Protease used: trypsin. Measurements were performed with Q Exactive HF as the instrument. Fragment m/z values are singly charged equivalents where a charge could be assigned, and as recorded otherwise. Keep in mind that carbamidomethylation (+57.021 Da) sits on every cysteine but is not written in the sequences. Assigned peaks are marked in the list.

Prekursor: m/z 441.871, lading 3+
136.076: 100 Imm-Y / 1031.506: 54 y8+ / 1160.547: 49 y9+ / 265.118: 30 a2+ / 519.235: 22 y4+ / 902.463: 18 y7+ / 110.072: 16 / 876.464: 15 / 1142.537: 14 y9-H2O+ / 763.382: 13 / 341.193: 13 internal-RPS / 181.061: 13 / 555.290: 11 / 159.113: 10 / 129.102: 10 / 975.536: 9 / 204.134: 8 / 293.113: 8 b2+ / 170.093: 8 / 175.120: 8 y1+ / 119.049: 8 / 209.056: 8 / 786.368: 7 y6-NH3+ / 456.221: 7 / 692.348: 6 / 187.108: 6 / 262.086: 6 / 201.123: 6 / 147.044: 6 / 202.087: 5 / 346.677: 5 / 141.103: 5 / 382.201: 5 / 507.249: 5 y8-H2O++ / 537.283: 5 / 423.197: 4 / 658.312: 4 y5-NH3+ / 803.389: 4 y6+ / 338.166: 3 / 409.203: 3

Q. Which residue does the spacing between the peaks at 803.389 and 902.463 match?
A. Spacing 99.074 -> valine (V), residue mass 99.068.

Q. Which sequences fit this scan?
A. {"YEEVQRPSCR": 0.90}

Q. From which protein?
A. Fatty acid synthase subunit alpha (BJF96_g3445, A0AA45ANV7), residues 506 to 515 (not unique: other genes encoding it, 1).

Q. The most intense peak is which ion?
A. The peak at m/z 136.076 belongs to Imm-Y, i.e. the immonium ion of tyrosine.

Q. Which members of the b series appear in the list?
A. b2.